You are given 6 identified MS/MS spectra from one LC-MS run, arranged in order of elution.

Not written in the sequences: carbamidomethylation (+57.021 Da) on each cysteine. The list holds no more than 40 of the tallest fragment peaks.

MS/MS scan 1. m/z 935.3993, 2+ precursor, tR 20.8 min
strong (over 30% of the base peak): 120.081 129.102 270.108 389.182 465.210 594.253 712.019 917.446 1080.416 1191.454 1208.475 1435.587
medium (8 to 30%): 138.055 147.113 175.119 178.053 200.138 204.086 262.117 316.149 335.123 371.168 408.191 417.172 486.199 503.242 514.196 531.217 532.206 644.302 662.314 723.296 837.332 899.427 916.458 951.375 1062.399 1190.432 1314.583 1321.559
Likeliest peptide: EGTFNIQENNEEGCTK
Confidence: 99%
Calculated mass: 1868.7847 Da | Protein match: Laminin subunit alpha (LOC412663, A0A7M7MR84)
What each peak is: {"imm(F)": 120.08, "y_1-H2O": 129.10, "y_1": 147.11, "int(FN)": 262.12, "b_3-H2O": 270.11, "y_3": 408.19, "b_4-H2O": 417.17, "y_4": 465.21, "b_5-H2O": 531.22, "b_5-NH3": 532.21, "y_5": 594.25, "b_6-H2O": 644.30, "b_6": 662.31, "y_6": 723.30, "y_7": 837.33, "y_8": 951.38, "y_9-H2O": 1062.40, "y_9": 1080.42, "y_10-NH3": 1191.45, "y_10": 1208.48, "y_11": 1321.56, "y_12": 1435.59}

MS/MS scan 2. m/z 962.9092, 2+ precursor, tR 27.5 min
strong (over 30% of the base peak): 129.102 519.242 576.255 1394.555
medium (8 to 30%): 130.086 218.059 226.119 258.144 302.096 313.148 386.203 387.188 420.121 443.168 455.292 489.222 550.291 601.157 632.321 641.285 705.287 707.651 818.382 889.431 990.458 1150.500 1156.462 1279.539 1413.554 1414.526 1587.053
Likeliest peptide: (-17.03)-QASNKEECMTMLDQEK
Confidence: 90%
Calculated mass: 1923.8012 Da | Protein match: Melanotransferrin (413167, A0A7M7R699)
What each peak is: {"y_1-H2O": 129.10, "y_1-NH3": 130.09, "y_2-H2O": 258.14, "y_3-H2O": 386.20, "y_3-NH3": 387.19, "y_8-H2O++": 489.22, "y_4": 519.24, "y_5": 632.32, "b_6": 641.29, "y_11": 1413.55}
Probably co-isolated: GCSDIDECTALESPCGR/2 at m/z 963.89, with b_2 218.06, b_4 420.12, y_5 576.26, y_7 818.38, y_10 1150.50, y_11 1279.54

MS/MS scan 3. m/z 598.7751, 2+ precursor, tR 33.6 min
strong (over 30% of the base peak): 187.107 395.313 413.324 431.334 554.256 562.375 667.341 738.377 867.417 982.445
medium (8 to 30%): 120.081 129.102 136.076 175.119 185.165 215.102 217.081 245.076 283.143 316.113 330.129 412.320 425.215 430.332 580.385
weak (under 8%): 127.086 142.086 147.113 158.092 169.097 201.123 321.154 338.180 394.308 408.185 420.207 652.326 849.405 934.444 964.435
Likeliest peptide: DVDEAIESYR
Confidence: 99%
Calculated mass: 1195.5357 Da | Protein match: Uncharacterized protein LOC100576934 (LOC100576934, A0A7M7MTV3)
What each peak is: {"imm(Y)": 136.08, "y_1-NH3": 158.09, "y_1": 175.12, "a_2": 187.11, "b_2": 215.10, "int(ES)": 217.08, "int(DE)": 245.08, "int(DEA)": 316.11, "y_2-NH3": 321.15, "b_3": 330.13, "y_2": 338.18, "y_3-NH3": 408.19, "y_3": 425.22, "y_4": 554.26, "y_5": 667.34, "y_6": 738.38, "y_7-H2O": 849.41, "y_7": 867.42, "y_8-H2O": 964.44, "y_8": 982.45}

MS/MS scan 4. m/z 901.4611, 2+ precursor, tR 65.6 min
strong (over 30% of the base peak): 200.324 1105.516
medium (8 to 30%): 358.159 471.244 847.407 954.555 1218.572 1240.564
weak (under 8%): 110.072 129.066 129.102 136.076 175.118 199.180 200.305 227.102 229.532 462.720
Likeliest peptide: ILDELIEEVDADKSGR
Confidence: 90%
Calculated mass: 1800.9105 Da
What each peak is: {"y_1": 175.12, "a_2": 199.18, "int(LDE)": 358.16, "b_4": 471.24, "y_10": 1105.52, "y_11": 1218.57}

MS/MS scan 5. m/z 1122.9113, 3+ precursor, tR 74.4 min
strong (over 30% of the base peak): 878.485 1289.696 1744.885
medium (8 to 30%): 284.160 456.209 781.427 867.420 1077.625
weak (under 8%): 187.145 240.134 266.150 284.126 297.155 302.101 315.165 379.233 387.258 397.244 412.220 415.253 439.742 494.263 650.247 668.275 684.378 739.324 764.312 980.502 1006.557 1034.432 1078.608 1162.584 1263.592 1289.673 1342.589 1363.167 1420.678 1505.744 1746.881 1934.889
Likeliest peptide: ISTLLNSLSDYSNTIPAATDPDAKPPPVQGGAR
Confidence: 90%
Calculated mass: 3365.7103 Da | Protein match: Solute carrier family 12 member 7 isoform X1 (LOC411113, A0A7M7H2N9)
What each peak is: {"int(PAA)": 240.13, "b_3-H2O": 284.16, "int(LNS-H2O)": 297.16, "int(LNS)": 315.17, "a_4": 387.26, "b_4-H2O": 397.24, "int(PDAK)": 412.22, "b_4": 415.25, "y_9++": 439.74, "int(PAATD)": 456.21, "y_7": 684.38, "y_8": 781.43, "y_9": 878.49, "y_10": 1006.56, "y_11": 1077.63, "y_13": 1289.70, "y_27++": 1363.17, "y_15": 1505.74, "y_18": 1744.89}

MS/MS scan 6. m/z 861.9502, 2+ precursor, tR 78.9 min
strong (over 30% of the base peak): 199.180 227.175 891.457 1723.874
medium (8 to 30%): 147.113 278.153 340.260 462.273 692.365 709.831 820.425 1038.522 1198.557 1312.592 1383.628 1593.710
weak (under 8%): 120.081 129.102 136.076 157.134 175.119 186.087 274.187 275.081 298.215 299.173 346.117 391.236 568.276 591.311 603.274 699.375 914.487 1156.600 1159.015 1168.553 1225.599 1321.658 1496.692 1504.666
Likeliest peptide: ILLANCFAQTEALMK
Confidence: 99%
Calculated mass: 1721.8844 Da | Protein match: Glucose-6-phosphate isomerase (551154, A0A7M7RA26)
What each peak is: {"imm(F)": 120.08, "y_1-H2O": 129.10, "y_1": 147.11, "int(AN)": 186.09, "a_2": 199.18, "b_2": 227.18, "int(NC)": 275.08, "y_2": 278.15, "int(LLA)": 298.22, "int(LAN)": 299.17, "b_3": 340.26, "int(ANC)": 346.12, "y_3": 391.24, "y_4": 462.27, "y_5": 591.31, "y_6": 692.37, "y_7": 820.43, "y_8": 891.46, "y_9": 1038.52, "y_10": 1198.56, "y_11": 1312.59, "y_12": 1383.63}

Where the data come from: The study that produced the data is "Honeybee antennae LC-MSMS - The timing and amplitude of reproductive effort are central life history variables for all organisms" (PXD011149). The sample originates from Apis mellifera. The digestion used trypsin. Instrument = Q Exactive.